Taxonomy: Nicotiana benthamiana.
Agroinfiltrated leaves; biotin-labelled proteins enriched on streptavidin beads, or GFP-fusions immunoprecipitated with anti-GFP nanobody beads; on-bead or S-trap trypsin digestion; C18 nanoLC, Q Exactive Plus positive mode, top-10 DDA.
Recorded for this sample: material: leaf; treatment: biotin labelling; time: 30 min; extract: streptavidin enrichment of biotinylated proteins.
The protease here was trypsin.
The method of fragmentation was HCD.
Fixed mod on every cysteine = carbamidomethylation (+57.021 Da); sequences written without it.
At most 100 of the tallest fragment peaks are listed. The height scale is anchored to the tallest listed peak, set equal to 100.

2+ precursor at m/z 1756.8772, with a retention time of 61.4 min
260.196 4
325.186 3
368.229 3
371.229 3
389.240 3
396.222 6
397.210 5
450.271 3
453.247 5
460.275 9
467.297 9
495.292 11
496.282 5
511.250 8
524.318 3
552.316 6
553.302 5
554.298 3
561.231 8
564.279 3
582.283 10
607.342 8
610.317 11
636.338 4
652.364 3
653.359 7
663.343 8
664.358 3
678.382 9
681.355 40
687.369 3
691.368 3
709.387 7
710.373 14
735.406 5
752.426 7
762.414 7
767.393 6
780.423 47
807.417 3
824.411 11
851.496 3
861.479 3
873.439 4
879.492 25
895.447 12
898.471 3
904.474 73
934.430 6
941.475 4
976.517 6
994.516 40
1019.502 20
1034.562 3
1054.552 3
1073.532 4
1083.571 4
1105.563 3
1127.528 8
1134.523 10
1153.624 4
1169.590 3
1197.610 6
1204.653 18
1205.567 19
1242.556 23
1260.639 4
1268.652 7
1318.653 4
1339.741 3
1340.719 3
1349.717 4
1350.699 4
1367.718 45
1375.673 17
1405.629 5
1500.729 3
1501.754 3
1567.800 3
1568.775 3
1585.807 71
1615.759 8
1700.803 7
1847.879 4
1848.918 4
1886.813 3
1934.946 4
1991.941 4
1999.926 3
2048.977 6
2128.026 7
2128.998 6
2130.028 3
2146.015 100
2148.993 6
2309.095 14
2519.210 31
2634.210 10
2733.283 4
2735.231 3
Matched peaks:
| m/z | ion |
|---|---|
| 260.196 | y2 +LK |
| 389.240 | y3 +E |
| 460.275 | y4 +A |
| 607.342 | y5 +F |
| 678.382 | y6 +A |
| 807.417 | y7 +E |
| 904.474 | y8 +P |
| 1019.502 | y9 +D |
| 1134.523 | y10 +D |
| 1205.567 | y11 +A |
| 1318.653 | y12 +L |
| 1375.673 | y13 +G |
| 1585.807 | y15 +PL |
| 1934.946 | y18 +SFD |
| 1991.941 | y19 +G |
| 2048.977 | y20 +G |
| 2146.015 | y21 +P |
| 2309.095 | y22 +Y |
| 2519.210 | y24 +PL |
| 495.292 | b6 |
| 552.316 | b7 +G |
| 681.355 | b8 +E |
| 780.423 | b9 +V |
| 879.492 | b10 +V |
| 994.516 | b11 +D |
| 1204.653 | b13 +PL |
| 1367.718 | b14 +Y |
| 371.229 | y3-H2O |
| 1567.800 | y15-H2O |
| 1568.775 | y15-NH3 |
| 2128.026 | y21-H2O |
| 2128.998 | y21-NH3 |
| 1500.729 | y29-H2O^2 |
| 663.343 | b8-H2O |
| 762.414 | b9-H2O |
| 861.479 | b10-H2O |
| 976.517 | b11-H2O |
| 1349.717 | b14-H2O |
| 467.297 | a6 |
| 524.318 | a7 |
| 653.359 | a8 |
| 752.426 | a9 |
| 851.496 | a10 |
| 325.186 | internal-GGPL |
| 397.210 | internal-PLGE |
| 561.231 | internal-PGGSFD |
Likeliest peptide: VAGGPLGEVVDPLYPGGSFDPLGLADDPEAFAELK
P(correct): 99%
Could also be: -
Elemental formula: C161H242N36O52
Calculated mass: 3511.7399 Da
Precursor mass error: -0.0 ppm
Share of listed intensity explained: 72%
Cleavages seen: 24 of 34